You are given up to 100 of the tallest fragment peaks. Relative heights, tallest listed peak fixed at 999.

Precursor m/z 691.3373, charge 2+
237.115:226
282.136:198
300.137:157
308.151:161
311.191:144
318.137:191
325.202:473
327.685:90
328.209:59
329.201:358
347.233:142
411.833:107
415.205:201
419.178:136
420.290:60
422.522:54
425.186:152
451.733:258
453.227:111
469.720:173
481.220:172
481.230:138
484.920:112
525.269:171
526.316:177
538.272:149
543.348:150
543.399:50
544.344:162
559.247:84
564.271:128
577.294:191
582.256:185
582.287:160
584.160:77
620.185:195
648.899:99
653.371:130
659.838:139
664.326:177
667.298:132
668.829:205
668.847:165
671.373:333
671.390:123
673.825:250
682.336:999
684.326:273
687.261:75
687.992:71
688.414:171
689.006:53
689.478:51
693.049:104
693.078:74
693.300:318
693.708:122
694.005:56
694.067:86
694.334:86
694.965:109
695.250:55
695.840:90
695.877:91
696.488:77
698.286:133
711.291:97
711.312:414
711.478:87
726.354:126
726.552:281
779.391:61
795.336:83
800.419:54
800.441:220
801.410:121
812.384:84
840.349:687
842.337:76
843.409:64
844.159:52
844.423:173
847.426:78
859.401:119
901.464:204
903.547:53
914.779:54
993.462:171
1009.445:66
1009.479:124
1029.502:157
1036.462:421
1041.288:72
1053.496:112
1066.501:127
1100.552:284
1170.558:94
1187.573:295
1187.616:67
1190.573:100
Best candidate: (cam)-HSAQTEEPVQAK
P(correct): 70%
Also possible: H(cam)SAQTEEPVQAK (20%)
These differ only in where the modification sits.
Taxon: Mus musculus
Identified fragments (top candidate): b4 (481.220), b5 (582.256), y6-18 (653.371), y6 (671.373), parent-18^2+ (682.336), b6-18 (693.300), b6 (711.312), y7 (800.419), b7 (840.349), y8 (901.464), y9 (1029.502), b9 (1036.462), y10 (1100.552), y11-17 (1170.558), y11 (1187.573)

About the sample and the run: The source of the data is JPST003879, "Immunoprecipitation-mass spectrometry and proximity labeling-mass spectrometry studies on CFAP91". Material from Mus musculus was analysed. The study asks which proteins interact with or lie close to the radial spoke 3 protein CFAP91 in mouse testis and sperm. Testis lysates from wild-type mice and from Cfap91 knockout mice rescued with a CFAP91-BioID2-3xFLAG transgene were immunoprecipitated with anti-FLAG. Sperm from the same genotypes were biotin-labelled and streptavidin pull-downs were analysed by LC-MS/MS. The sample: method: nanoLC-MS/MS, timsTOF Pro. Proteolysis: trypsin.